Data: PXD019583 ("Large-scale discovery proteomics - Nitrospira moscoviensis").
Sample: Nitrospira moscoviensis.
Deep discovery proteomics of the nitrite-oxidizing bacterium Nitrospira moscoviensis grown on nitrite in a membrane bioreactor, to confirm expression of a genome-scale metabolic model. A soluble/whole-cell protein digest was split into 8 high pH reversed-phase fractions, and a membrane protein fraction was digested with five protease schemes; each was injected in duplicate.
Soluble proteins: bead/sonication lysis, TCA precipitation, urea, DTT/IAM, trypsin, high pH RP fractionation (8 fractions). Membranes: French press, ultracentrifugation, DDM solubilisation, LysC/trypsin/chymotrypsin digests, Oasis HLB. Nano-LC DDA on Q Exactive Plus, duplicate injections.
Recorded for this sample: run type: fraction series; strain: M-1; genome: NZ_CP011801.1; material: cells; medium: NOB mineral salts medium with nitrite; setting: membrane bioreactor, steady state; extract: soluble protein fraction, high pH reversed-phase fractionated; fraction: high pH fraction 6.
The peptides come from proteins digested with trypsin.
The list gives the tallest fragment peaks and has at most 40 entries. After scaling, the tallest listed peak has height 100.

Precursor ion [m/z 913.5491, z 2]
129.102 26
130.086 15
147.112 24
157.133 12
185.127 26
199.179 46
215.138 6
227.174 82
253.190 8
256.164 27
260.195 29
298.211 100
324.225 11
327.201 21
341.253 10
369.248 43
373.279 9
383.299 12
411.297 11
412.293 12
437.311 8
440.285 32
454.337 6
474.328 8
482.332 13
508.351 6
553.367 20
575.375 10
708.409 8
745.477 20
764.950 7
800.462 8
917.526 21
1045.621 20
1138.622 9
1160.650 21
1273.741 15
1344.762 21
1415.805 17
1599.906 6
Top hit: ILALAALDKGDGLTTLLK
Confidence: high
Modifications: none | Monoisotopic mass: 1825.0925 Da | Precursor mass error: -4.8 ppm | Cleavages seen: 14 of 17 | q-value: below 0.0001 | Protein match: Response regulatory domain-containing protein (NITMOv2_1168, A0A0K2G9R1) | Protein positions: 76-93 | Organism: Nitrospira moscoviensis | Observed mass: 1825.084 Da | Order not shown by the fragments: G10-D11, G12-L13
Annotated peaks: 129.102: y1-H2O, 130.086: y1-NH3, 147.112: y1, 157.133: LA-CO internal, 185.127: LA internal, 199.179: a2, 215.138: LT internal, 227.174: b2, 256.164: ALA internal, 260.195: y2, 298.211: b3, 327.201: ALAA internal, 369.248: LALA internal, 373.279: y3, 383.299: a4, 411.297: b4, 454.337: a5, 474.328: y4, 482.332: b5, 553.367: b6, 575.375: y5, 708.409: y14++, 745.477: y7, 764.950: y15++, 800.462: y16++, 917.526: y9, 1045.621: y10, 1160.650: y11, 1273.741: y12, 1344.762: y13, 1415.805: y14, 1599.906: y16